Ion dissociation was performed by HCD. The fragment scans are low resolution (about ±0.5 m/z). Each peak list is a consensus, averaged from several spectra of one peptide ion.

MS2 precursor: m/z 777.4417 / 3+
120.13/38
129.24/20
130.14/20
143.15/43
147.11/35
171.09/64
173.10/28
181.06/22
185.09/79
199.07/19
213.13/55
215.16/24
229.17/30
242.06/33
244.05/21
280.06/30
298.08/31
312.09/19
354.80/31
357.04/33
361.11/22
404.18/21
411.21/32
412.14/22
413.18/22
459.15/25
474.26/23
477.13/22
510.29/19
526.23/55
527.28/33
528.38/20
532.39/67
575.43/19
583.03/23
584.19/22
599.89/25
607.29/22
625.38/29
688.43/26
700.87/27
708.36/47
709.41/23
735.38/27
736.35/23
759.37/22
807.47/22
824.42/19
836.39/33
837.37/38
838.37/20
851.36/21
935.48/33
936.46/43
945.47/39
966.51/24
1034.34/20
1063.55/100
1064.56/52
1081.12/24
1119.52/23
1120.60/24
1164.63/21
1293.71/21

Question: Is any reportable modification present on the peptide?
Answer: Negative.

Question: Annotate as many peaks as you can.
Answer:
* 147.11 = y1
* 181.06 = y3^2
* 185.09 = a2
* 213.13 = b2
* 242.06 = y2-H2O
* 361.11 = y3
* 411.21 = b4
* 474.26 = y4
* 510.29 = b5
* 532.39 = y9^2
* 583.03 = y10^2
* 625.38 = b12-H2O^2
* 688.43 = y6
* 837.37 = b8
* 838.37 = b8 iso1
* 851.36 = y7
* 966.51 = y8
* 1063.55 = y9
* 1064.56 = y9 iso1
* 1164.63 = y10
* 1293.71 = y11

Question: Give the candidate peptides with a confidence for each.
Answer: VLPTVLDVTVETPDYTLLTLK - almost certain

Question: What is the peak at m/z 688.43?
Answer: Ion y6 is the peak at m/z 688.43: the last 6 residues (TLLTLK), charge 1+.

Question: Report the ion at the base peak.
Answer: The m/z 1063.55 peak is y9, meaning the last 9 residues (PDYTLLTLK), charge 1+.